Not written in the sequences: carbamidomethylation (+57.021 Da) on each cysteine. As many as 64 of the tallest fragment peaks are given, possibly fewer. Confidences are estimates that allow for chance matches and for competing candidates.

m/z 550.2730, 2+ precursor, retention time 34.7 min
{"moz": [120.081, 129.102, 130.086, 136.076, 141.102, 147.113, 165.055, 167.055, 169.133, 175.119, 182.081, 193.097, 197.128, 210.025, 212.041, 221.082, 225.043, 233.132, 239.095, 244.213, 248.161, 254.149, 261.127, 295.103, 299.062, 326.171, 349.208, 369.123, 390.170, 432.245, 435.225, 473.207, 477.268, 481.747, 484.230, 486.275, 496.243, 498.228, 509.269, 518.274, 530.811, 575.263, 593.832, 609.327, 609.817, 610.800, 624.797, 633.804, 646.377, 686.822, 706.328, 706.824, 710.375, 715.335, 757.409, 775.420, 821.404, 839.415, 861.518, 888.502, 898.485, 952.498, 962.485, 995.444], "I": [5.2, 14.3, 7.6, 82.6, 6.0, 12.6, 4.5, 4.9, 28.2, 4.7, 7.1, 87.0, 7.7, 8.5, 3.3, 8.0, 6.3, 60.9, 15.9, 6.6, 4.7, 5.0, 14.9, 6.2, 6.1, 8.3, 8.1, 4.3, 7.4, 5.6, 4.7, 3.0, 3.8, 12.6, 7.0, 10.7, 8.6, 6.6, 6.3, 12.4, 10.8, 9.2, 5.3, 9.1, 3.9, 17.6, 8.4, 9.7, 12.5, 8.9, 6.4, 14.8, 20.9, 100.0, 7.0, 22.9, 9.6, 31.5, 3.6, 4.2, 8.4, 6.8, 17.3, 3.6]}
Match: M[+15.9949]LETLM[+15.9949]TTK
Reliability: firm
Mods: oxidation on M1 and oxidation on M6 | Molecular formula: C45H82N10O17S2 | Explained intensity: 33% | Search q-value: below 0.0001 | Order taken from the database: none
Fragment ions:
| m/z | ion |
|---|---|
| 233.13 | a2 |
| 839.42 | y7 |
| 775.42 | y7-CH4SO |
| 710.38 | y6 |
| 261.13 | b2 |
| 129.10 | y1-H2O |
| 147.11 | y1 |
| 646.38 | y6-CH4SO |
| 518.27 | precursor-CH4SO^2 |
| 821.40 | y7-H2O |
| 609.33 | y5 |
| 496.24 | y4 |
| 326.17 | b3-CH4SO |
| 349.21 | y3 |
| 197.13 | b2-CH4SO |
| 130.09 | y1-NH3 |
| 390.17 | b3 |
| 952.50 | y8 |
| 432.25 | y4-CH4SO |
| 248.16 | y2 |
| 888.50 | y8-CH4SO |
| 473.21 | b4-H2O |

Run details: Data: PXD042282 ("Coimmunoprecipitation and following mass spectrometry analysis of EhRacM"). The specimen is from Entamoeba histolytica HM-1:IMSS. The sample: strain: HM-1:IMSS; material: trophozoites; genotype: HA-EhRacM overexpression; treatment: DSP crosslinking; medium: BIS medium; extract: anti-HA co-immunoprecipitation eluate. Enzymatic digestion was performed using trypsin. Spectra from Orbitrap Fusion Lumos.